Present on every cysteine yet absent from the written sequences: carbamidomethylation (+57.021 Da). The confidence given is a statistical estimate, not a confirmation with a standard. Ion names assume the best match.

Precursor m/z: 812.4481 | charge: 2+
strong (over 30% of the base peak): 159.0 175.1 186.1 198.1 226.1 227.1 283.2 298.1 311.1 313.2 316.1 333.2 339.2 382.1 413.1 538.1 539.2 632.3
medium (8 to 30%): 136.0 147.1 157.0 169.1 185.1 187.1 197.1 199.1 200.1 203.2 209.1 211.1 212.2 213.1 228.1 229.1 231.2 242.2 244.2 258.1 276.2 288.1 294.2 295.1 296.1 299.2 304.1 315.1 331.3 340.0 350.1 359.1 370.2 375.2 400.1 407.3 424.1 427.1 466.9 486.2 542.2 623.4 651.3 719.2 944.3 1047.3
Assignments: y1 147.1, y2 294.2, y3 407.3, y5 632.3, y6 719.2, y8 944.3, b2 186.1, b3 333.2, y2-H2O 276.2, b2-NH3 169.1, b3-H2O 315.1, b3-NH3 316.1, a5 539.2, Imm-Y 136.0
Candidate sequences:
- GKFYALPQSPQLFK (0.99)
Modifications: none
Elemental formula: C79H118N18O19
Calculated mass: 1622.8821 Da
Precursor mass error: -0.3 ppm
Explained intensity: 23%
Cleavages seen: 8 of 13
Protein match: Aspartate--tRNA ligase (aspS, Q8XCI7)
Position in protein: 185-198
Taxon: Escherichia coli
Observed mass: 1622.882 Da

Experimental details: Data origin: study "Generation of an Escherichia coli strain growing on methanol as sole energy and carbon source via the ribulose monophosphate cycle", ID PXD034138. Material from Escherichia coli was analysed. The sample: material: cells. Protein digestion was performed with trypsin. Data were collected on Orbitrap Fusion Lumos. Expect fragment mass errors of up to 0.5 m/z.